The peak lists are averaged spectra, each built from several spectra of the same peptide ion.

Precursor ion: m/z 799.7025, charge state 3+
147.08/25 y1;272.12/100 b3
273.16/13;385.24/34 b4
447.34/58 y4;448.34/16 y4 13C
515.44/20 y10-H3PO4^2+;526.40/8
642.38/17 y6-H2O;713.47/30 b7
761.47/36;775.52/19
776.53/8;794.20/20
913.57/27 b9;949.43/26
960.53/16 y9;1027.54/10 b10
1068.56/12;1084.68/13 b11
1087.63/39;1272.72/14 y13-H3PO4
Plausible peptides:
1. AAELKAEAENGEGS[+79.9663]GENNVATKK (good)
2. AAELKAEAENGEGSGENNVAT[+79.9663]KK (speculative)
Molecular formula: C94H158N29O42P | Monoisotopic mass: 2396.0857 Da | Bond coverage: 9 of 22

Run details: The sample analysed here came from Zea mays. The method of fragmentation was HCD. Fragment masses are of low resolution, good to about 0.5 m/z.